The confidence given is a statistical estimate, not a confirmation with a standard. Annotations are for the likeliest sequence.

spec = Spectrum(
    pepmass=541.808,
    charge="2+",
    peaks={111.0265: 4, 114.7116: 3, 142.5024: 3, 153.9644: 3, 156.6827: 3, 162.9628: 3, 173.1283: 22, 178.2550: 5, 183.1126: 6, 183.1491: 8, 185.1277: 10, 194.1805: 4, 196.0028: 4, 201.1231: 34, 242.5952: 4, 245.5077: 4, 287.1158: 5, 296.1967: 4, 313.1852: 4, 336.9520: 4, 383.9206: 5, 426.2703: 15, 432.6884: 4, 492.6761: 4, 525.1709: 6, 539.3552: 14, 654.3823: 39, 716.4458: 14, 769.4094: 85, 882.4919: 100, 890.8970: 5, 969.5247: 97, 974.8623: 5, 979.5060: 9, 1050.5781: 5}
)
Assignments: y1 185.1277 | y2 313.1852 | y3 426.2703 | y4 539.3552 | y5 654.3823 | y6 769.4094 | y7 882.4919 | y8 969.5247 | b2 201.1231 | b2-H2O 183.1126 | b3-H2O 296.1967 | a2 173.1283
Rank 1: LSLDDLLQR[Label:13C(6)15N(4)]
Estimated probability: 99%
Competing matches: none
Formula: C40[13C]6H81N9[15N]4O16 | Monoisotopic mass: 1081.6007 Da | Intensity explained: 79% | Bonds covered: 8 of 8 | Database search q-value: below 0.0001 | Source protein: Multifunctional protein CAD (CAD, P27708) | Residues: 1723-1731 | Precursor neutral mass: 1081.601 Da | Residues whose order the peaks leave open: none

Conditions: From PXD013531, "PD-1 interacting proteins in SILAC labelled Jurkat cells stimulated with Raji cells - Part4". The specimen is from Homo sapiens. Experimental condition: strain: Jurkat T cells with heavy-labelled Raji B cells; material: PD-1-OST affinity-purified complexes from cell lysate; extract: Strep-Tactin affinity purification. Peptides were produced with trypsin as the protease. Instrument used: Orbitrap Fusion Lumos. Peaks come from MaxQuant's processed lists, in which most multiply charged fragments are given as 1+.